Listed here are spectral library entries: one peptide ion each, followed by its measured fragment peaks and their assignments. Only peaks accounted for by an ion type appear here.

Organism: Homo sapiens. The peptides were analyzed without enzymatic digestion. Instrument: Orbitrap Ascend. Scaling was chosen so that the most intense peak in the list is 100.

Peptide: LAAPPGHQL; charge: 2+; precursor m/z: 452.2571
productMz 790.4200 RelativeIntensity 3 assignment y8
productMz 719.3837 RelativeIntensity 13 assignment y7
productMz 648.3470 RelativeIntensity 100 assignment y6
productMz 631.3231 RelativeIntensity 1 assignment y6-NH3
productMz 551.2943 RelativeIntensity 33 assignment y5
productMz 534.2687 RelativeIntensity 2 assignment y5-NH3
productMz 517.2538 RelativeIntensity 2 assignment int. PPGHQ
productMz 454.2430 RelativeIntensity 1 assignment y4
productMz 420.1994 RelativeIntensity 3 assignment int. PGHQ
productMz 397.2196 RelativeIntensity 3 assignment y3
productMz 389.1932 RelativeIntensity 5 assignment int. PPGH
productMz 360.1959 RelativeIntensity 2 assignment y7²⁺
productMz 316.1635 RelativeIntensity 2 assignment y6-NH3²⁺
productMz 292.1404 RelativeIntensity 3 assignment int. PGH
productMz 276.1506 RelativeIntensity 2 assignment y5²⁺
productMz 266.1252 RelativeIntensity 1 assignment int. HQ
productMz 260.1609 RelativeIntensity 1 assignment y2
productMz 256.1660 RelativeIntensity 3 assignment b3
productMz 243.1344 RelativeIntensity 1 assignment y2-NH3
productMz 242.1502 RelativeIntensity 2 assignment y2-H2O
productMz 185.1287 RelativeIntensity 18 assignment b2
productMz 169.0973 RelativeIntensity 2 assignment int. AP
productMz 157.1337 RelativeIntensity 19 assignment a2
productMz 141.1024 RelativeIntensity 5 assignment int. AP-CO
productMz 110.0716 RelativeIntensity 1 assignment H immonium
Confidence: 99%

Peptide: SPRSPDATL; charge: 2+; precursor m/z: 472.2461
productMz 812.3904 RelativeIntensity 84 assignment b8
productMz 794.3798 RelativeIntensity 61 assignment b8-H2O
productMz 784.3954 RelativeIntensity 19 assignment a8
productMz 759.4041 RelativeIntensity 1 assignment y7
productMz 711.3425 RelativeIntensity 100 assignment b7
productMz 693.3295 RelativeIntensity 10 assignment b7-H2O
productMz 683.3495 RelativeIntensity 11 assignment a7
productMz 640.3054 RelativeIntensity 63 assignment b6
productMz 624.3103 RelativeIntensity 14 assignment int. PRSPDA
productMz 622.2950 RelativeIntensity 2 assignment b6-H2O
productMz 553.2736 RelativeIntensity 8 assignment int. PRSPD
productMz 428.2261 RelativeIntensity 4 assignment b4
productMz 400.2286 RelativeIntensity 1 assignment a4
productMz 341.1938 RelativeIntensity 3 assignment b3
productMz 311.6510 RelativeIntensity 2 assignment b6-H2O²⁺
productMz 286.1759 RelativeIntensity 3 assignment y3-H2O
productMz 233.1497 RelativeIntensity 24 assignment y2
productMz 215.1393 RelativeIntensity 4 assignment y2-H2O
productMz 185.0922 RelativeIntensity 1 assignment b2
productMz 173.0922 RelativeIntensity 2 assignment int. AT
productMz 145.0974 RelativeIntensity 3 assignment int. AT-CO
productMz 132.1020 RelativeIntensity 17 assignment y1
Confidence: 99%

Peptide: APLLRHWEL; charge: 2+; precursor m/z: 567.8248
productMz 1134.6401 RelativeIntensity 100 assignment prec
productMz 1063.6063 RelativeIntensity 42 assignment y8
productMz 966.5526 RelativeIntensity 23 assignment y7
productMz 853.4708 RelativeIntensity 18 assignment y6
productMz 835.4579 RelativeIntensity 3 assignment y6-H2O
productMz 740.3843 RelativeIntensity 10 assignment y5
productMz 688.4258 RelativeIntensity 16 assignment b6
productMz 660.4274 RelativeIntensity 1 assignment a6
productMz 617.3855 RelativeIntensity 3 assignment int. PLLRH
productMz 584.2856 RelativeIntensity 2 assignment y4
productMz 551.3680 RelativeIntensity 6 assignment b5
productMz 523.7967 RelativeIntensity 2 assignment y8-NH3²⁺
productMz 483.7770 RelativeIntensity 1 assignment y7²⁺
productMz 447.2228 RelativeIntensity 2 assignment y3
productMz 324.2304 RelativeIntensity 1 assignment int. PLL
productMz 316.1284 RelativeIntensity 3 assignment int. WE
productMz 282.1809 RelativeIntensity 2 assignment b3
productMz 243.1345 RelativeIntensity 5 assignment y2-H2O
productMz 169.0970 RelativeIntensity 3 assignment b2
productMz 159.0919 RelativeIntensity 8 assignment W immonium
productMz 141.1023 RelativeIntensity 5 assignment a2
productMz 132.1019 RelativeIntensity 2 assignment y1
Confidence: 99%

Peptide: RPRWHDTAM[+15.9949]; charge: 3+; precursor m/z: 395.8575
productMz 1020.5120 RelativeIntensity 35 assignment b8
productMz 992.5184 RelativeIntensity 54 assignment a8
productMz 931.4666 RelativeIntensity 40 assignment b7-H2O
productMz 848.4278 RelativeIntensity 100 assignment b6
productMz 733.4037 RelativeIntensity 22 assignment b5
productMz 475.2432 RelativeIntensity 24 assignment b7²⁺
productMz 416.2059 RelativeIntensity 13 assignment b6-NH3²⁺
productMz 274.1398 RelativeIntensity 9 assignment y3-CH4SO
productMz 254.1614 RelativeIntensity 12 assignment b2
productMz 205.6355 RelativeIntensity 6 assignment b3²⁺
productMz 173.0925 RelativeIntensity 15 assignment y2-CH4SO
productMz 166.0534 RelativeIntensity 40 assignment y1
productMz 112.0871 RelativeIntensity 4 assignment R-NH3 immonium
productMz 110.0714 RelativeIntensity 12 assignment H immonium
Confidence: 99%

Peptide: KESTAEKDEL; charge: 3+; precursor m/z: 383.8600
productMz 1018.4653 RelativeIntensity 27 assignment b9
productMz 990.4774 RelativeIntensity 18 assignment a9
productMz 889.4260 RelativeIntensity 37 assignment b8
productMz 871.4107 RelativeIntensity 28 assignment b8-H2O
productMz 774.4012 RelativeIntensity 12 assignment b7
productMz 704.3485 RelativeIntensity 13 assignment y6
productMz 646.3046 RelativeIntensity 38 assignment b6
productMz 633.3093 RelativeIntensity 62 assignment y5
productMz 615.2986 RelativeIntensity 47 assignment y5-H2O
productMz 517.2614 RelativeIntensity 24 assignment b5
productMz 504.2664 RelativeIntensity 43 assignment y4
productMz 502.2149 RelativeIntensity 13 assignment int. EKDE
productMz 499.2509 RelativeIntensity 8 assignment b5-H2O
productMz 489.2693 RelativeIntensity 5 assignment a5
productMz 486.2576 RelativeIntensity 10 assignment y4-H2O
productMz 446.2249 RelativeIntensity 65 assignment b4
productMz 444.2101 RelativeIntensity 8 assignment int. AEKD
productMz 428.2144 RelativeIntensity 99 assignment b4-H2O
productMz 373.1722 RelativeIntensity 36 assignment int. EKD
productMz 358.1615 RelativeIntensity 11 assignment y3-H2O
productMz 355.1615 RelativeIntensity 41 assignment int. EKD-H2O
productMz 345.1767 RelativeIntensity 16 assignment b3
productMz 329.1814 RelativeIntensity 10 assignment int. AEK
productMz 327.1674 RelativeIntensity 9 assignment b3-H2O
productMz 311.1716 RelativeIntensity 6 assignment int. AEK-H2O
productMz 258.1449 RelativeIntensity 50 assignment b2
productMz 245.0771 RelativeIntensity 17 assignment int. DE
productMz 244.1281 RelativeIntensity 12 assignment int. KD
productMz 243.1342 RelativeIntensity 10 assignment y2-H2O
productMz 240.1344 RelativeIntensity 100 assignment b2-H2O
productMz 217.0823 RelativeIntensity 16 assignment int. ES
productMz 132.1020 RelativeIntensity 30 assignment y1
Confidence: 99%